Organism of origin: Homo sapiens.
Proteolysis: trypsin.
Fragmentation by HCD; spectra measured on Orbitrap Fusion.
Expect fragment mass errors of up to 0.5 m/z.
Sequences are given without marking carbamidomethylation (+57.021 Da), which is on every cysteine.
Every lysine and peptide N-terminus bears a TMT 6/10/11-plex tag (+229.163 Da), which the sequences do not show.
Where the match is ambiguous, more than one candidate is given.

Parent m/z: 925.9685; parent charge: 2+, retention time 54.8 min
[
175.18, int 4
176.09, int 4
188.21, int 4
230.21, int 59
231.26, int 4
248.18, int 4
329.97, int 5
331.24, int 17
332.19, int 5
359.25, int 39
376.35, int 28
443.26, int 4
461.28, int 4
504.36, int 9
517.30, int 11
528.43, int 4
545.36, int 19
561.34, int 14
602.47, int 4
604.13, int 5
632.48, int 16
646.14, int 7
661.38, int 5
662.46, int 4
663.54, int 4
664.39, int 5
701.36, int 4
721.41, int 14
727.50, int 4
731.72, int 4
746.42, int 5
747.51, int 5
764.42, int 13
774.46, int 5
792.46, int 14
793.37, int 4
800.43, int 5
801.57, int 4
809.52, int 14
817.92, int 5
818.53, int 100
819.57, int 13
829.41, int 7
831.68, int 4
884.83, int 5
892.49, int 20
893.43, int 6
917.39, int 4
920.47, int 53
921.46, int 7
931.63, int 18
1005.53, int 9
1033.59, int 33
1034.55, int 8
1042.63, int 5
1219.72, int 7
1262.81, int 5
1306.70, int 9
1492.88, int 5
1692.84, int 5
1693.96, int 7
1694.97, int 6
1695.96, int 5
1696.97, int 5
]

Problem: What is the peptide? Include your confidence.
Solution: EWSCQLPCGQK
Reliability: 99%
Alternative assignments: none

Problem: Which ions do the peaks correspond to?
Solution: 331.24 = a1, 359.25 = b1, 376.35 = y1, 504.36 = y2, 517.30 = a2, 545.36 = b2, 561.34 = y3, 632.48 = b3, 721.41 = y4, 764.42 = a4, 774.46 = b4-H2O, 792.46 = b4, 793.37 = b4 isotope, 800.43 = y5-H2O, 818.53 = y5, 819.57 = y5 isotope, 892.49 = a5, 920.47 = b5, 921.46 = b5 isotope, 931.63 = y6, 1005.53 = a6, 1033.59 = b6, 1034.55 = b6 isotope, 1042.63 = y7-NH3, 1219.72 = y8, 1306.70 = y9, 1492.88 = y10

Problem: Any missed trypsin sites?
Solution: No missed sites.